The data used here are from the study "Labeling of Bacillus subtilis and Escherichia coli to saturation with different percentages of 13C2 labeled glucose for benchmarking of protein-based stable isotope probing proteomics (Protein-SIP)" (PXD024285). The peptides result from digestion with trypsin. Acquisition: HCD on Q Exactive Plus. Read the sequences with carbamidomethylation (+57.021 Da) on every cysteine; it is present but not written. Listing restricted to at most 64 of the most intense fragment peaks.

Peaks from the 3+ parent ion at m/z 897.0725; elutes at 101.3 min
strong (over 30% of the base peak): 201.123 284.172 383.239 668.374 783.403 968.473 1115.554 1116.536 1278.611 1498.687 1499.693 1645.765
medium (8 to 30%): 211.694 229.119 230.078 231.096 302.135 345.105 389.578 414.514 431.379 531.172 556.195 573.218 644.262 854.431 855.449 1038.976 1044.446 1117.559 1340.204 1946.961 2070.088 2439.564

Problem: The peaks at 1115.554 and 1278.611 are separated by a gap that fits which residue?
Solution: With a residue mass of 163.063, tyrosine (Y) matches the gap of 163.057.

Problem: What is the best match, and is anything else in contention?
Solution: IDDNDAVTEAFGYYFNADGEVVHK
Certainty: 0.99

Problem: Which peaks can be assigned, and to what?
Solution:
201.12	a2
229.12	b2
230.08	int DN
231.10	int TE
284.17	y2
302.14	int TEA
345.11	int DDN
383.24	y3
556.20	b5-NH3
573.22	b5
644.26	b6
668.37	y6
783.40	y7
854.43	y8
968.47	y9
1044.45	b10
1115.55	y10
1116.54	y20(2+)
1278.61	y11
1498.69	y13
1499.69	y13 M+1
1645.77	y14

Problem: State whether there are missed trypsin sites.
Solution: Zero missed sites.

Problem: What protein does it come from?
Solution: Central glycolytic genes regulator (cggR, O32253, Bacillus subtilis), residues 261 to 284.